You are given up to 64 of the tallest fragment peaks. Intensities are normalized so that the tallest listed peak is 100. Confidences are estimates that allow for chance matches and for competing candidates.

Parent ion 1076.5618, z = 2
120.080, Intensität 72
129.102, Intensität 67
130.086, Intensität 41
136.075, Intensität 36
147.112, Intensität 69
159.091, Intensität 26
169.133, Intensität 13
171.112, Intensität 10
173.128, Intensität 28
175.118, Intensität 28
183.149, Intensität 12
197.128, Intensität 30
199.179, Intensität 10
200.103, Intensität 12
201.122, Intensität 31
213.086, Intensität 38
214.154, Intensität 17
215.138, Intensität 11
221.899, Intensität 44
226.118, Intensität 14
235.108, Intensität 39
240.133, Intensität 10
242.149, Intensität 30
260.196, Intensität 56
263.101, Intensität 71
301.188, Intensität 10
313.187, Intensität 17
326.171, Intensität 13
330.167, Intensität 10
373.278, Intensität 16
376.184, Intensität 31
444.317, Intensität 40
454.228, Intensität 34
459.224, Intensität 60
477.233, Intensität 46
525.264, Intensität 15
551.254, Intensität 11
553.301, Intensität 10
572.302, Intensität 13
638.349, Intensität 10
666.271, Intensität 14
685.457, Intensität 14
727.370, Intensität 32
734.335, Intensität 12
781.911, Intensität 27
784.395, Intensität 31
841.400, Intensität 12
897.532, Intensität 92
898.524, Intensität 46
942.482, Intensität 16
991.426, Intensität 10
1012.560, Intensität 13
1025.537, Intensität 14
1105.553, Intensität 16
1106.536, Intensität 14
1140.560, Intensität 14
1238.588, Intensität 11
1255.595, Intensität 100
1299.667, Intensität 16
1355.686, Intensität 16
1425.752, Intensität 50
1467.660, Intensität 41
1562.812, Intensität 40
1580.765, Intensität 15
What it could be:
* DFLTLHGLQDDPDLQALLK: secure, 99%
Mods: none; Elemental formula: C97H154N24O31; Calculated monoisotopic mass: 2151.1212 Da; Matched intensity: 74%; Bond coverage: 15 of 18; Order not shown by the fragments: D1-F2, L8-Q9, P12-D13
Explained peaks:
| m/z | ion |
|---|---|
| 120.080 | immonium F |
| 129.102 | y1-H2O |
| 130.086 | y1-NH3 |
| 147.112 | y1 |
| 171.112 | int GL |
| 197.128 | int LT-H2O |
| 200.103 | int QA |
| 213.086 | int DP |
| 214.154 | int LQ-CO |
| 215.138 | int LT |
| 235.108 | a2 |
| 242.149 | int LQ |
| 260.196 | y2 |
| 263.101 | b2 |
| 313.187 | int LQA |
| 326.171 | int PDL |
| 373.278 | y3 |
| 376.184 | b3 |
| 444.317 | y4 |
| 454.228 | int PDLQ |
| 459.224 | b4-H2O |
| 477.233 | b4 |
| 525.264 | int PDLQA |
| 572.302 | b5-H2O |
| 638.349 | int PDLQAL |
| 685.457 | y6 |
| 727.370 | b6 |
| 734.335 | b13²⁺ |
| 781.911 | y14²⁺ |
| 784.395 | b7 |
| 897.532 | y8 |
| 1012.560 | y9 |
| 1025.537 | b9 |
| 1140.560 | b10 |
| 1255.595 | b11 |
| 1425.752 | y13 |
| 1467.660 | b13 |
| 1562.812 | y14 |
| 1580.765 | b14 |

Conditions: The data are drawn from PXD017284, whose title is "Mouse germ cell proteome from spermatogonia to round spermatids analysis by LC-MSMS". The sample under study is from Mus musculus. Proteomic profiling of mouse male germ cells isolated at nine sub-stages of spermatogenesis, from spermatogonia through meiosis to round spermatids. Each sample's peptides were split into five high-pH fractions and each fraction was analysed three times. Sample details: material: male germ cells; fraction: fraction 3. enzyme=trypsin. How were the spectra acquired? On Q Exactive HF, using HCD.